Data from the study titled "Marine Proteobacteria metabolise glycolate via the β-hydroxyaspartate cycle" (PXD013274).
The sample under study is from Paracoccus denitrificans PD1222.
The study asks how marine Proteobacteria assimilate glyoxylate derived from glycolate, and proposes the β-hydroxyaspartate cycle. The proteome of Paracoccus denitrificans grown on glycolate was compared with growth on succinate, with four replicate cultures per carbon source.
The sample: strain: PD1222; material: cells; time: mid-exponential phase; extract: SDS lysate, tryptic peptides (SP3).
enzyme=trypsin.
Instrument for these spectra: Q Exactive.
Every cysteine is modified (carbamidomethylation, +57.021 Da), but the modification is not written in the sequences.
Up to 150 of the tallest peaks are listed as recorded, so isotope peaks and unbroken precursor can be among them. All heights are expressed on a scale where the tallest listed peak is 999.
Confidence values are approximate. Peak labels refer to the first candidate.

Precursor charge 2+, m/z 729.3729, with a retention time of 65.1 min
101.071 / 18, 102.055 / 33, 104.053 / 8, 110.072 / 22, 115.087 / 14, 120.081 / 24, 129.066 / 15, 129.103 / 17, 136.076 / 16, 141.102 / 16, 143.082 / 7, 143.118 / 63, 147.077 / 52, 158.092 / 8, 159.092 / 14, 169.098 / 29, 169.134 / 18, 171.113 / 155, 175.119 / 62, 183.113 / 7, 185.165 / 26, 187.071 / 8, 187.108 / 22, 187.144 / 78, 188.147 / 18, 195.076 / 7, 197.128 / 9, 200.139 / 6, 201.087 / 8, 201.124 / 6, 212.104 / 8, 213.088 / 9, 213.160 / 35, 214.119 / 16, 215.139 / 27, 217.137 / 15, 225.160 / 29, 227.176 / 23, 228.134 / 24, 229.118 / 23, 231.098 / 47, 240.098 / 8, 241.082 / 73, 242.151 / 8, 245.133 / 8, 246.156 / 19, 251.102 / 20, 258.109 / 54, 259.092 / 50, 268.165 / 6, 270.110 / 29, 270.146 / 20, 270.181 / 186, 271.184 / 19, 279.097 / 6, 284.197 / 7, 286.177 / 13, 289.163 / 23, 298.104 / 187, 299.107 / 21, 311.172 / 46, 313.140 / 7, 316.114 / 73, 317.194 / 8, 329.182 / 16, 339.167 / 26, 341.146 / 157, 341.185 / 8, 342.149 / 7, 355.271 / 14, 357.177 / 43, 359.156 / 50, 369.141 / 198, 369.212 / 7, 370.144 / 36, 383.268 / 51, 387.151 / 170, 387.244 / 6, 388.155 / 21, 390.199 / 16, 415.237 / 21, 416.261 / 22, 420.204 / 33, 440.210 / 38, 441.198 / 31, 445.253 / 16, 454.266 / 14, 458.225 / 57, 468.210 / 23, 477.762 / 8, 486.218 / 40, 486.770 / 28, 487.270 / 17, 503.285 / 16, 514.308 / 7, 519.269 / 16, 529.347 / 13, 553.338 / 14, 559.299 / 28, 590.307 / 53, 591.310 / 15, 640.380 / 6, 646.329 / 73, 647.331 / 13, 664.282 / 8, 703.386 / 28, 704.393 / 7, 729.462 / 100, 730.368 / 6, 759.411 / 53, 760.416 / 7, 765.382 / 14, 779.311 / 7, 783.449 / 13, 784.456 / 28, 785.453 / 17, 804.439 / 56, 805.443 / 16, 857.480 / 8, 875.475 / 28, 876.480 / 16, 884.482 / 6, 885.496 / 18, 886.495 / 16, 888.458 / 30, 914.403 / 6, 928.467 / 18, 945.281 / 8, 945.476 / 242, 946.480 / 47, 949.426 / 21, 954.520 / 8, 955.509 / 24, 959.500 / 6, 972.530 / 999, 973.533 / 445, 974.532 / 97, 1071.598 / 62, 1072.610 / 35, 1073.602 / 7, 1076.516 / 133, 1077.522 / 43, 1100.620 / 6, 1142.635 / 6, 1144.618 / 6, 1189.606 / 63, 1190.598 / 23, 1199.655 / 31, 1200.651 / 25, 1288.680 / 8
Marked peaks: y1 (175.119), y3 (289.163), y4 (420.204), y5 (519.269), y6 (590.307), y7 (703.386), y8 (804.439), y9 (875.475), y10 (972.530), y10++ (486.770), y11 (1071.598), y12 (1142.635), y13 (1199.655), b2 (259.092), b3 (316.114), b4 (387.151), b5 (486.218), y1-NH3 (158.092), y10-H2O (954.520), y10-NH3 (955.509), y10-H2O++ (477.762), b2-H2O (241.082), b3-H2O (298.104), b4-H2O (369.141), b5-H2O (468.210), a1 (102.055), a2 (231.098), a4 (359.156), a5 (458.225), int(GA-CO) (101.071), int(GA) (129.066), int(PA-CO) (141.102), int(PA) (169.098), int(VP-CO) (169.134), int(EG) (187.071), int(TI-CO) (187.144), int(VP) (197.128), int(TI) (215.139), int(GAV) (228.134), int(EGA-H2O) (240.098), int(EGA) (258.109), int(AVP) (268.165), int(PAT) (270.146), int(IAV) (284.197), int(ATI) (286.177), int(EGAV) (357.177), int(VPAT) (369.212), int(IAVM) (415.237), int(PATIA) (454.266), int(PATIAV) (553.338), imm(M) (104.053), int(TI-CO) M+1 (188.147), b3-H2O M+1 (299.107), b4-H2O M+1 (370.144), b4 M+1 (388.155), y10++ M+1 (487.270), y6 M+1 (591.310), y7 M+1 (704.393), y8 M+1 (805.443), y9 M+1 (876.480), y10 M+1 (973.533), y10 M+2 (974.532), y11 M+1 (1072.610), y13 M+1 (1200.651)
Candidate peptides:
#1 EEGAVPATIAVMGGR - confident
Mass error: -2.2 ppm
Protein match: Pseudouridine-5'-phosphate glycosidase (psuG, A1B316)
Location: 51-65
Observed mass: 1456.731 Da
Order not shown by the fragments: none
Likely also present: AVVLMGELSNQAAR, 2+, precursor 729.89. Ions: b2 (171.113), y2 (246.156), b3 (270.181), y3 (317.194), b4 (383.268), y4 (445.253), b5 (514.308), y6 (646.329), y7 (759.411), y8 (888.458), y9 (945.476), y10 (1076.516), y11 (1189.606)